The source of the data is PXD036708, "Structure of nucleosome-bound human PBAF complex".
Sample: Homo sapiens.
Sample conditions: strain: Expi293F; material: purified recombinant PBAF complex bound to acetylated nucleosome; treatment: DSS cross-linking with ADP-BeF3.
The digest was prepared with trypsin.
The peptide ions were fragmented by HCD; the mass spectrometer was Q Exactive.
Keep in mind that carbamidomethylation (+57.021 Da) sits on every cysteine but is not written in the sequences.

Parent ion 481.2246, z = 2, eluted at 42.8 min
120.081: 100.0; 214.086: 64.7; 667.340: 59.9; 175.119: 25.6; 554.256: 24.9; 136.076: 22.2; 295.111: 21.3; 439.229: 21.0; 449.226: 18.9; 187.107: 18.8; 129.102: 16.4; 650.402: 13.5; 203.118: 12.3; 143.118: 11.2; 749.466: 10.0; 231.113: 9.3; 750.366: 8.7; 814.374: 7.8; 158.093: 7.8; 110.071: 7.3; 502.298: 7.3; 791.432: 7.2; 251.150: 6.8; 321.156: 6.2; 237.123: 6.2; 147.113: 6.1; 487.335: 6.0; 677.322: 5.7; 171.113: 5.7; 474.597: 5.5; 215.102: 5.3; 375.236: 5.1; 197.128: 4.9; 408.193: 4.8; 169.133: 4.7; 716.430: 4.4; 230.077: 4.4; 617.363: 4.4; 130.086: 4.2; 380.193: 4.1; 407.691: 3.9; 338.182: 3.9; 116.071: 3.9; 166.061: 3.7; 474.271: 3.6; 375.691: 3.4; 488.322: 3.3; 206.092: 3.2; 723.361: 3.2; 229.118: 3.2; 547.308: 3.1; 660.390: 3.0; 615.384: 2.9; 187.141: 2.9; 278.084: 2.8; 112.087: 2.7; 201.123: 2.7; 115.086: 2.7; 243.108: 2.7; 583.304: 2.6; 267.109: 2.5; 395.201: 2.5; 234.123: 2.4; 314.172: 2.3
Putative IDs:
1) FM(+15.99)IDTYR: 0.99
Elemental formula: C43H64N10O13S | Calculated monoisotopic mass: 960.4375 Da | Explained intensity: 53% | Cleavage: one end was not made by the enzyme | Order taken from the database: none
Peaks accounted for: 112.087 imm. R-NH3; 120.081 imm. F; 136.076 imm. Y; 158.093 y1-NH3; 175.119 y1; 201.123 ID-CO internal; 229.118 ID internal; 231.113 b2-CH4SO; 295.111 b2; 321.156 y2-NH3; 338.182 y2; 375.691 y6-CH4SO 2+; 407.691 y6 2+; 408.193 b3; 439.229 y3; 449.226 prec-CH4SO 2+; 554.256 y4; 667.340 y5; 814.374 y6